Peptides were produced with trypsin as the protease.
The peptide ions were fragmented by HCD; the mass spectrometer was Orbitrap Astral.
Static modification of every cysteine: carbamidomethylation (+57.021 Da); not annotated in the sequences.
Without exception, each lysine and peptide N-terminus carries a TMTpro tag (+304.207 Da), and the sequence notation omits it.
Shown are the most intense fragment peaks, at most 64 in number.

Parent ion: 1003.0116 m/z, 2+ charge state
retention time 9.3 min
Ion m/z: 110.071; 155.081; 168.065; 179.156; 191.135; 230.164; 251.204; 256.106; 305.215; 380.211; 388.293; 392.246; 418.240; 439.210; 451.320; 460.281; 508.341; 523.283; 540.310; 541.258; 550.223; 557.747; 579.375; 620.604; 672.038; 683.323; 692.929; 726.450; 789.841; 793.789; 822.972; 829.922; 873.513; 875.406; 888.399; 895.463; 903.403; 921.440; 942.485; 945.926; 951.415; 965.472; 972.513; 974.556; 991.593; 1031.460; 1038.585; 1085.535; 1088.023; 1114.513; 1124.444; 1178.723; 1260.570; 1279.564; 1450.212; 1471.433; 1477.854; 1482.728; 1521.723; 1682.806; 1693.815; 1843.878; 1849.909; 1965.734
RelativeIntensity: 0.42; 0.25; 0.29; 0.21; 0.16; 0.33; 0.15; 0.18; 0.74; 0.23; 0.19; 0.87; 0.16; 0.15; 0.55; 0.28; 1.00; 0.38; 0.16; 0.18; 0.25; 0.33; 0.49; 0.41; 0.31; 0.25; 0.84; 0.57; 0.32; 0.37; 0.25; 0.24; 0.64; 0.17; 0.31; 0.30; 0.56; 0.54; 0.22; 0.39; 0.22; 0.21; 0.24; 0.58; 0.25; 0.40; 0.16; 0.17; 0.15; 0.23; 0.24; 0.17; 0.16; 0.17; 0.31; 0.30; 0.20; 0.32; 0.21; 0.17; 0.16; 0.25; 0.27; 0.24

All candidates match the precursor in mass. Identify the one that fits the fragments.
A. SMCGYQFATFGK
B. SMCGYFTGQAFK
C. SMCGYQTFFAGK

Result: C, SMCGYQTFFAGK. Matched b and y ions: 9 for A, 6 for B and 13 for C.

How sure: high
Ions assigned:
mz,ion
508.341,y2
392.246,b1
305.215,tag ion
873.513,y5
974.556,y6
726.450,y4
903.403,b5
451.320,y1
579.375,y3
1031.460,b6
523.283,b2
1482.728,y10
683.323,b3
1114.513,b7-H2O
875.406,a5
1279.564,b8